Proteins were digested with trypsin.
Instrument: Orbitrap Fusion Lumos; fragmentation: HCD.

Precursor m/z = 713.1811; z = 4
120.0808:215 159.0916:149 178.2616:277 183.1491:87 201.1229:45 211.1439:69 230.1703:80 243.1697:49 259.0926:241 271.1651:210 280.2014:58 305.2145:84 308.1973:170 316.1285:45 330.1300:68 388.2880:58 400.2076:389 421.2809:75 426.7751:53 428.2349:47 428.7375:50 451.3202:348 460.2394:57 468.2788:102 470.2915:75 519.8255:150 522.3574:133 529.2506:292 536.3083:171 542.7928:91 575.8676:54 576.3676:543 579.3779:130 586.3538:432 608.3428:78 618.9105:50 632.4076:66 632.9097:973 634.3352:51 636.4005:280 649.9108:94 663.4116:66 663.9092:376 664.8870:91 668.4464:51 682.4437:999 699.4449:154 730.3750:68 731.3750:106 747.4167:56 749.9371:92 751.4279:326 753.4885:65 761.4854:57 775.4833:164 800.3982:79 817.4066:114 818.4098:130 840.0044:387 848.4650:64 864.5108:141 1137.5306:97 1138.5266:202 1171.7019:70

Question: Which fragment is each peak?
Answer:
- 682.4437: b7²⁺
- 632.9097: b6²⁺
- 576.3676: b5²⁺
- 586.3538: y9²⁺
- 840.0044: b9²⁺
- 451.3202: y1
- 751.4279: y5
- 636.4005: y4
- 536.3083: int PPIID
- 308.1973: int PPI
- 775.4833: b8²⁺
- 519.8255: b4²⁺
- 159.0916: Imm-W
- 864.5108: y6
- 522.3574: y2
- 579.3779: y3
- 183.1491: int PI-CO
- 305.2145: tag ion
- 421.2809: int PPII
- 470.2915: b3²⁺
- 1171.7019: y9
- 211.1439: int PI
- 426.7751: b2²⁺
- 316.1285: int WE

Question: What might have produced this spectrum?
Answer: (tmtpro)-K(tmtpro)DSVLLVWEPPIIDGGAK(tmtpro)
Assignment confidence: 99%

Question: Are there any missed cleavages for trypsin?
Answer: 1 altogether: after K1.

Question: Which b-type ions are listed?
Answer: b2, b3, b4, b5, b6, b7, b8 and b9.

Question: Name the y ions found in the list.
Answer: y1, y2, y3, y4, y5, y6 and y9.